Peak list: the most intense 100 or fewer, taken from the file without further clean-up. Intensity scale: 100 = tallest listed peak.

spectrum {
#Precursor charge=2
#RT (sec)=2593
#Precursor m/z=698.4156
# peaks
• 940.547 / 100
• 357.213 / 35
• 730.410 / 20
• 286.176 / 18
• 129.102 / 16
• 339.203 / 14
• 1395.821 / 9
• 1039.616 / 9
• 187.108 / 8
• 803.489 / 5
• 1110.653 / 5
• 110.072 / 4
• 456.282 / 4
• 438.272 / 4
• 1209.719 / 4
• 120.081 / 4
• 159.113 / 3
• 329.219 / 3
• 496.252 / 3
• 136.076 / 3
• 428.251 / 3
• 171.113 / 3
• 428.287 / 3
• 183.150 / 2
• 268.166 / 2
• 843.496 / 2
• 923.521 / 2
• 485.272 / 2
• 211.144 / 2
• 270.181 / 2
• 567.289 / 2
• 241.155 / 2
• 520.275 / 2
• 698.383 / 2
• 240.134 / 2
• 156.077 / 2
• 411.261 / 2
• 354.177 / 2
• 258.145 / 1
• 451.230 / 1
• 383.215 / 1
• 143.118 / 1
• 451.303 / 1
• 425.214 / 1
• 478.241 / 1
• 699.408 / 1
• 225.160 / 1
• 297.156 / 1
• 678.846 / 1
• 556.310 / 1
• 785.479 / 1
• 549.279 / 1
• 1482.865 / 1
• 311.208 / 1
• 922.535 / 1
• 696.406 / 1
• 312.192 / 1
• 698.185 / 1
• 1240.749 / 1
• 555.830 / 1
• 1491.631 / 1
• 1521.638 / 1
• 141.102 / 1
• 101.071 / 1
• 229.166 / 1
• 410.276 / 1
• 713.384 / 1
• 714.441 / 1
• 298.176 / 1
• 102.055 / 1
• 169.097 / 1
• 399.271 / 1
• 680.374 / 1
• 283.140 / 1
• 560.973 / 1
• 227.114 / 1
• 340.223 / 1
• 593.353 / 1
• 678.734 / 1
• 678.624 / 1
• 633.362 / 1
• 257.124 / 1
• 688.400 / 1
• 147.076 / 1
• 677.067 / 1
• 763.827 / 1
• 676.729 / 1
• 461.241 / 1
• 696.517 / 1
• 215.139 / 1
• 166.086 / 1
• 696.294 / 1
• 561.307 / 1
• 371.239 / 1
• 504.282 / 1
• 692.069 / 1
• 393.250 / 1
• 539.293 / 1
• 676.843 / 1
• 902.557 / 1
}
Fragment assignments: {"156.077": "y1 +H", "227.114": "y2 +A", "383.215": "y3 +R", "520.275": "y4 +H", "633.362": "y5 +L", "730.410": "y6 +P", "843.496": "y7 +L", "940.547": "y8 +P", "1039.616": "y9 +V", "1110.653": "y10 +A", "555.830": "y10^2", "1209.719": "y11 +V", "187.108": "b2 +SV", "286.176": "b3 +V", "357.213": "b4 +A", "456.282": "b5 +V", "1240.749": "b12", "713.384": "y6-NH3", "923.521": "y8-NH3", "169.097": "b2-H2O", "268.166": "b3-H2O", "339.203": "b4-H2O", "438.272": "b5-H2O", "159.113": "a2", "329.219": "a4", "428.287": "a5", "1395.821": "precursor", "143.118": "internal-VA-CO", "171.113": "internal-VA", "183.150": "internal-PL-CO", "211.144": "internal-PL", "270.181": "internal-VVA", "714.441": "internal-PLPLHR", "110.072": "immonium H"}
Match: SVVAVPLPLHRAH
Probability correct: 99%
Mods: none
Theoretical neutral mass: 1394.8147 Da
Cleavages seen: 11 of 12
Organism: Bos taurus
Precursor neutral mass: 1394.817 Da

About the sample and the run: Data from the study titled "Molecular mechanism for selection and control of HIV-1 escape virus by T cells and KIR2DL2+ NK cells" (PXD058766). The study covers Homo sapiens and Human immunodeficiency virus 1. HLA class I-peptide complexes immunoprecipitated with W6/32 from infected cells, acid-eluted, RP-HPLC pre-fractionated into odd/even pools; nanoLC C18 60 min gradient, Q Exactive HF-X DDA, HCD. Conditions of this sample: strain: CD4.221-C*12:02; material: B lymphoblastoid cells; treatment: HIV-1 NL4-3 PolV472A infection; genotype: virus Pol V472A mutant; time: 3 days post infection; extract: HLA class I peptides (W6/32 immunoprecipitation); fraction: even fraction pool. No protease step here; the peptides were measured undigested.